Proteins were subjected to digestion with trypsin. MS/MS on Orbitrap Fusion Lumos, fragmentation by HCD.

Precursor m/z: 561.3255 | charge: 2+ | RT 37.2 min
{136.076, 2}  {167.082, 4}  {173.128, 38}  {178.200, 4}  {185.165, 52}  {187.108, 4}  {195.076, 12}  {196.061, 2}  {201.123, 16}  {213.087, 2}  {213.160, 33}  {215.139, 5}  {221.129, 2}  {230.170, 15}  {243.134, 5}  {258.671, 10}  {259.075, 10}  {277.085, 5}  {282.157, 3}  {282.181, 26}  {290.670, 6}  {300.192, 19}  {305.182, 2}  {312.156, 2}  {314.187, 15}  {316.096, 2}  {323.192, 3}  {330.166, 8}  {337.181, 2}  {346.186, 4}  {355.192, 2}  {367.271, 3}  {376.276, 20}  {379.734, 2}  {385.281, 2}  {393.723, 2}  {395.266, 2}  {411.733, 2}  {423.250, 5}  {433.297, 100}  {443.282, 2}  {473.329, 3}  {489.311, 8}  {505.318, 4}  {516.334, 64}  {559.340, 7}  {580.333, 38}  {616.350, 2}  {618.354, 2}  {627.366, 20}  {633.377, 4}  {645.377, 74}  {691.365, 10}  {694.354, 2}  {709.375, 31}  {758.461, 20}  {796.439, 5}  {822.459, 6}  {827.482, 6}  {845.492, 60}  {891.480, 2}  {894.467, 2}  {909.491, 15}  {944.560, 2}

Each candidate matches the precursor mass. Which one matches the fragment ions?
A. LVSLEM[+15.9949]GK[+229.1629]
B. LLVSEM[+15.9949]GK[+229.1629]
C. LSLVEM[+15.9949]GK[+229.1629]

LVSLEM[+15.9949]GK[+229.1629], option A. b and y ions matched: 10 for A, 5 for B and 6 for C.

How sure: near certain, 99%
Peak labels:
376.276 y1
433.297 y2
580.333 y3
709.375 y4
355.192 y4^2
822.459 y5
411.733 y5^2
909.491 y6
213.160 b2
300.192 b3
516.334 y3-CH4SO
645.377 y4-CH4SO
691.365 y4-H2O
323.192 y4-CH4SO^2
346.186 y4-H2O^2
758.461 y5-CH4SO
379.734 y5-CH4SO^2
845.492 y6-CH4SO
891.480 y6-H2O
944.560 y7-CH4SO
282.181 b3-H2O
395.266 b4-H2O
185.165 a2
173.128 int(SL-CO)
187.108 int(VS)
201.123 int(SL)
215.139 int(LE-CO)
243.134 int(LE)
259.075 int(EM[+15.9949]-H2O)
277.085 int(EM[+15.9949])
312.156 int(SLE-H2O)
330.166 int(SLE)
230.170 cleaved tag